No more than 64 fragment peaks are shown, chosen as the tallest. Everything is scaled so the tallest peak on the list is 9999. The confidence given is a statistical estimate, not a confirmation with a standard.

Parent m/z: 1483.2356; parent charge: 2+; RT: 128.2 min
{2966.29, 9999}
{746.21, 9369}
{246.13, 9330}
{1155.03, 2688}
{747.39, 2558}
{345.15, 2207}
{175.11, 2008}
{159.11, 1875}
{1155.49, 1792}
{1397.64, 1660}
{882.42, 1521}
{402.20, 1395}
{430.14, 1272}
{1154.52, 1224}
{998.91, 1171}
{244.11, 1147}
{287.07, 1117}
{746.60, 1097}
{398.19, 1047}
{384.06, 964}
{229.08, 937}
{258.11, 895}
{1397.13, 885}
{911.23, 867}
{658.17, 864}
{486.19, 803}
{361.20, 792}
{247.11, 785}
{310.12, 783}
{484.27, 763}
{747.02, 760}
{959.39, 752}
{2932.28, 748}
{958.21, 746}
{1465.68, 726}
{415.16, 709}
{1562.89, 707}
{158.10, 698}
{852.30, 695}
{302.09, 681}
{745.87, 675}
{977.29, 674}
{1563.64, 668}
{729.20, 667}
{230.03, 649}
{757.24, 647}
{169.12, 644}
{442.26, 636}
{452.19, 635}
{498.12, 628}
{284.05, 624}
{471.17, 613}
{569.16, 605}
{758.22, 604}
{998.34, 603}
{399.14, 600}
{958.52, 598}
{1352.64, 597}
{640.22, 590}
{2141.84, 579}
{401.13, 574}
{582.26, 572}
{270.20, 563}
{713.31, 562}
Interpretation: GDAWIDVVNPATEAVISRIPDGQAEDAR (prob. 0.90)
Precursor error: -0.4 ppm
Intensity explained: 44%
Cleavages seen: 11 of 27
Protein: Lactaldehyde dehydrogenase (aldA, P25553)
Residues: 20-47
Taxon: Escherichia coli
Residues the ladder does not order: G1-D2, I5-D6, V8-N9, P10-I19, P20-D21, G22-E25
Peak identities:
{2966.29, 9999} none
{746.21, 9369} y7
{246.13, 9330} y2
{1155.03, 2688} y22 2+
{747.39, 2558} none
{345.15, 2207} none
{175.11, 2008} y1
{159.11, 1875} immonium W
{1155.49, 1792} none
{1397.64, 1660} y26 2+
{882.42, 1521} none
{402.20, 1395} a4
{430.14, 1272} b4
{1154.52, 1224} none
{998.91, 1171} y19 2+
{244.11, 1147} b3
{287.07, 1117} none
{746.60, 1097} none
{398.19, 1047} none
{384.06, 964} none
{229.08, 937} y2-NH3
{258.11, 895} none
{1397.13, 885} none
{911.23, 867} none
{658.17, 864} b6
{486.19, 803} none
{361.20, 792} y3
{247.11, 785} none
{310.12, 783} none
{484.27, 763} none
{747.02, 760} none
{959.39, 752} none
{2932.28, 748} none
{958.21, 746} none
{1465.68, 726} none
{415.16, 709} none
{1562.89, 707} none
{158.10, 698} y1-NH3
{852.30, 695} none
{302.09, 681} none
{745.87, 675} none
{977.29, 674} none
{1563.64, 668} none
{729.20, 667} none
{230.03, 649} none
{757.24, 647} b7
{169.12, 644} none
{442.26, 636} none
{452.19, 635} none
{498.12, 628} none
{284.05, 624} none
{471.17, 613} none
{569.16, 605} none
{758.22, 604} none
{998.34, 603} none
{399.14, 600} none
{958.52, 598} y9
{1352.64, 597} y25-H2O 2+
{640.22, 590} b6-H2O
{2141.84, 579} none
{401.13, 574} none
{582.26, 572} none
{270.20, 563} none
{713.31, 562} none

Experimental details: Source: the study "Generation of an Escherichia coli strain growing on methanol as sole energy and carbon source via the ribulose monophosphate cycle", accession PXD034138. Species of origin: Escherichia coli. Digestion: trypsin. Which instrument? Orbitrap Fusion Lumos. Fragment masses are of low resolution, good to about 0.5 m/z.